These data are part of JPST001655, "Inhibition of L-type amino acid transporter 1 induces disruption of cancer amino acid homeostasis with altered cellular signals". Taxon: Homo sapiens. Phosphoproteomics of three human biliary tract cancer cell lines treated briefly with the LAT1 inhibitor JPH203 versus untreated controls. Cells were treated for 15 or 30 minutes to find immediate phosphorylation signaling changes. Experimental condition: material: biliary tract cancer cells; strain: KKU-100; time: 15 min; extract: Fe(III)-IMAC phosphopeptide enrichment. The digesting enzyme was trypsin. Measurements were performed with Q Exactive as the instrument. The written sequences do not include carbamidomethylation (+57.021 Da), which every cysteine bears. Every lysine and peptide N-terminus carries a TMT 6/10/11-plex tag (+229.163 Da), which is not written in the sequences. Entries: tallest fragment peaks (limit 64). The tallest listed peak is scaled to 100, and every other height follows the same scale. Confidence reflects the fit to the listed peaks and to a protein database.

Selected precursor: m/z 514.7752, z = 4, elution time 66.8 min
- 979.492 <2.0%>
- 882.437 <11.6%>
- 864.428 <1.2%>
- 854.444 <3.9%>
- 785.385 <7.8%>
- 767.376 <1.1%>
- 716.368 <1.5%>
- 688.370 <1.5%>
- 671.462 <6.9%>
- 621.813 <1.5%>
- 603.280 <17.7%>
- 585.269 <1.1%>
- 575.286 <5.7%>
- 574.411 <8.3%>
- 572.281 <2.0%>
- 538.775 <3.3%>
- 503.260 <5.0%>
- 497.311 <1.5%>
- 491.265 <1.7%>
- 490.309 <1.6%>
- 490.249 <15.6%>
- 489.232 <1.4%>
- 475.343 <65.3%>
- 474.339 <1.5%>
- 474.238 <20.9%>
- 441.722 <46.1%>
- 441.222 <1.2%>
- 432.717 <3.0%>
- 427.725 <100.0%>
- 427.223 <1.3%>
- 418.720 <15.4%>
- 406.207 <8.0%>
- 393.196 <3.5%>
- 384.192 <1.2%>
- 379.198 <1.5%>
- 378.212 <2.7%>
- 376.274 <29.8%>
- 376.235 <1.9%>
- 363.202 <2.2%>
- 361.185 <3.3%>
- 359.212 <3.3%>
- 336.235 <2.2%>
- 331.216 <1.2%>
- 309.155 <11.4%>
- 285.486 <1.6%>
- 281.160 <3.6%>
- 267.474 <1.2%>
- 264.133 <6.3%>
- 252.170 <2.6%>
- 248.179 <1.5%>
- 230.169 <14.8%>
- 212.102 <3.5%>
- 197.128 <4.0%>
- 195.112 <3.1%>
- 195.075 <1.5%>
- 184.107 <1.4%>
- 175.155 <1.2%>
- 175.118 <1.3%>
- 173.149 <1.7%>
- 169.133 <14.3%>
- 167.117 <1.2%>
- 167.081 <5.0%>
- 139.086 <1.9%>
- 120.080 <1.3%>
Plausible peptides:
1. EDEIS(+79.97)PPPPNPVVK [99%]
PTMs: phosphorylation on S5 | Formula: C84[13C]8H149N18[15N]2O30P | Calculated monoisotopic mass: 2055.0695 Da | Error: +1.1 ppm | Matched intensity: 45% | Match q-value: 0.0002 | Protein's organism: Homo sapiens | Neutral mass: 2055.072 Da | Stretches of unproven order: S5-P7, P8-N10
Fragment ions:
- 979.492 <2.0%> [b7-H3PO4]
- 882.437 <11.6%> [b6-H3PO4]
- 864.428 <1.2%> [?]
- 854.444 <3.9%> [?]
- 785.385 <7.8%> [b5-H3PO4]
- 767.376 <1.1%> [?]
- 716.368 <1.5%> [b4]
- 688.370 <1.5%> [a4]
- 671.462 <6.9%> [y4]
- 621.813 <1.5%> [?]
- 603.280 <17.7%> [b3]
- 585.269 <1.1%> [b3-H2O]
- 575.286 <5.7%> [a3]
- 574.411 <8.3%> [y3]
- 572.281 <2.0%> [?]
- 538.775 <3.3%> [?]
- 503.260 <5.0%> [int. PPPPN]
- 497.311 <1.5%> [?]
- 491.265 <1.7%> [?]
- 490.309 <1.6%> [y7^2+]
- 490.249 <15.6%> [?]
- 489.232 <1.4%> [?]
- 475.343 <65.3%> [y2]
- 474.339 <1.5%> [?]
- 474.238 <20.9%> [b2]
- 441.722 <46.1%> [?]
- 441.222 <1.2%> [?]
- 432.717 <3.0%> [?]
- 427.725 <100.0%> [?]
- 427.223 <1.3%> [?]
- 418.720 <15.4%> [?]
- 406.207 <8.0%> [int. PPPN]
- 393.196 <3.5%> [?]
- 384.192 <1.2%> [?]
- 379.198 <1.5%> [?]
- 378.212 <2.7%> [?]
- 376.274 <29.8%> [y1]
- 376.235 <1.9%> [?]
- 363.202 <2.2%> [?]
- 361.185 <3.3%> [?]
- 359.212 <3.3%> [b1]
- 336.235 <2.2%> [y4^2+]
- 331.216 <1.2%> [a1]
- 309.155 <11.4%> [int. PPN]
- 285.486 <1.6%> [?]
- 281.160 <3.6%> [?]
- 267.474 <1.2%> [?]
- 264.133 <6.3%> [?]
- 252.170 <2.6%> [?]
- 248.179 <1.5%> [?]
- 230.169 <14.8%> [tag ion]
- 212.102 <3.5%> [?]
- 197.128 <4.0%> [?]
- 195.112 <3.1%> [?]
- 195.075 <1.5%> [?]
- 184.107 <1.4%> [?]
- 175.155 <1.2%> [?]
- 175.118 <1.3%> [?]
- 173.149 <1.7%> [?]
- 169.133 <14.3%> [?]
- 167.117 <1.2%> [?]
- 167.081 <5.0%> [?]
- 139.086 <1.9%> [?]
- 120.080 <1.3%> [?]